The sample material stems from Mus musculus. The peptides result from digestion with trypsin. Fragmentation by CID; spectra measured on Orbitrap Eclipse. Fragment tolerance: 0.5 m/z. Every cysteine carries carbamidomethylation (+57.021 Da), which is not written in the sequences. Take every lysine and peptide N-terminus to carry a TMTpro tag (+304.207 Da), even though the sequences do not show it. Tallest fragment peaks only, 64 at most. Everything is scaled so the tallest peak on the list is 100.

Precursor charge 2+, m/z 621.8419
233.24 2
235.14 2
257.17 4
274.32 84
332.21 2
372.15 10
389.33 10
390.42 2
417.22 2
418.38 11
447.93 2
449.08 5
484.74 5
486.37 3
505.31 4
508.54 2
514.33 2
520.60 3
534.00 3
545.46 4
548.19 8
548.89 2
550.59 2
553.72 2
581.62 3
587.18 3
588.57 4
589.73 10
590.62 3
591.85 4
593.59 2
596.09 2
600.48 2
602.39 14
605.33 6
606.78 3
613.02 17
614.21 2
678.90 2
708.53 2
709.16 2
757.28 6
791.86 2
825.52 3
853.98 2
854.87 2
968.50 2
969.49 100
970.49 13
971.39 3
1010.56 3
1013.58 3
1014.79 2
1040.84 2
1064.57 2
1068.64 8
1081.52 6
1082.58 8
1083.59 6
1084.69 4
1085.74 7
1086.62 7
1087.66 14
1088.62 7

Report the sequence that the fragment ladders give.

At charge 2+, a precursor m/z of 621.8419 gives a neutral mass of 1241.669 Da.

From a start of water plus a proton (19.018), the y ions read from the C-terminal end:
y2 274.32: +255.30 = tentatively R + V, order unknown
y3 389.33: +115.01 = D
y4 486.37: +97.04 = P
y? 825.52: +339.15 = a gap, left open
MH+ minus the last y ion: 417.16 = L/I with the terminal +304.21

b fragments, read from the N-terminus, starting with one proton (1.007):
b1 418.38: +417.37 = L/I with the terminal +304.21
b2 505.31: +86.93 = S
b4 757.28: +251.97 = tentatively D + H, order unknown
b6 969.49: +212.21 = tentatively D + P, or L/I + V, order unknown
b7 1068.64: +99.15 = V
From the last b ion up to MH+ less water: 156.03 = R

Combined: LS{251.97}PDVR. These steps give only the mass of each gap. I and L are not distinguished.

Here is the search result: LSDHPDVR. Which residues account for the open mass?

The gap of 251.97 is DH, calculated 252.086.
Total: 1241.669 Da calculated, 1241.669 Da from the precursor.

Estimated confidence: 98%
Identified fragments:
969.49: b6
274.32: y2
613.02: precursor-H2O++
602.39: b3-H2O
970.49: b6 M+1
418.38: b1
389.33: y3
372.15: y3-NH3
1068.64: b7
757.28: b4
605.33: y5-H2O
505.31: b2
257.17: y2-NH3
825.52: y7
486.37: y4